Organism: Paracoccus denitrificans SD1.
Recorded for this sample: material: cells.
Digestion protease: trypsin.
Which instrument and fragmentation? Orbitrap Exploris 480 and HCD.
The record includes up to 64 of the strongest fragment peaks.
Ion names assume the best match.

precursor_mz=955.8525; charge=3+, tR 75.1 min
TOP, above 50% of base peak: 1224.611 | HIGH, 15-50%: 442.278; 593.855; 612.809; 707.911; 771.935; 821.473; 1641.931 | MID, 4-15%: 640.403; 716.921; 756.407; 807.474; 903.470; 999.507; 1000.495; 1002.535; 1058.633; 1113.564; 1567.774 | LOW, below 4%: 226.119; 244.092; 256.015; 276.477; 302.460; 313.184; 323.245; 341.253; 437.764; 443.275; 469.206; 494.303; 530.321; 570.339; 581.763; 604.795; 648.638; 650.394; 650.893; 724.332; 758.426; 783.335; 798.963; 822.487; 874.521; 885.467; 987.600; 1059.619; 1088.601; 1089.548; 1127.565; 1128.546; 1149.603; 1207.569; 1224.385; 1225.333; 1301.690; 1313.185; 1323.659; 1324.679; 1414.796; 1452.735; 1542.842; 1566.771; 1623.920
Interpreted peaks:
442.278 y4
570.339 y5 +Q
756.407 y6 +W
885.467 y7 +E
999.507 y8 +N
1127.565 y9 +Q
1224.611 y10 +P
612.809 y10^2+
1323.659 y11 +V
1566.771 y13 +DQ
1113.564 y19^2+
341.253 b3 +KLV
640.403 b6 +EAV
874.521 b8 +PH
437.764 b8^2+
987.600 b9 +L
494.303 b9^2+
1058.633 b10 +A
593.855 b11^2+ +Q
650.394 b12^2+ +I
1414.796 b13 +D
707.911 b13^2+
1542.842 b14 +Q
771.935 b14^2+
1641.931 b15 +V
821.473 b15^2+
1207.569 y10-NH3
323.245 b3-H2O
1623.920 b15-H2O
226.119 int(PQ)
244.092 int(DQ)
313.184 int(LAQ)
469.206 int(PQNE)
650.893 b12^2+ 13C
What it could be:
  KLVEAVPHLAQIDQVPQNEWQPLGR (0.99)
Modified residues: none | Theoretical neutral mass: 2864.5297 Da | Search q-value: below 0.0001 | From protein: NADH-quinone oxidoreductase chain 3 (nqo3, P29915) | Organism: Paracoccus denitrificans | Order taken from the database: K1-V3, E4-V6, P7-H8, P22-R25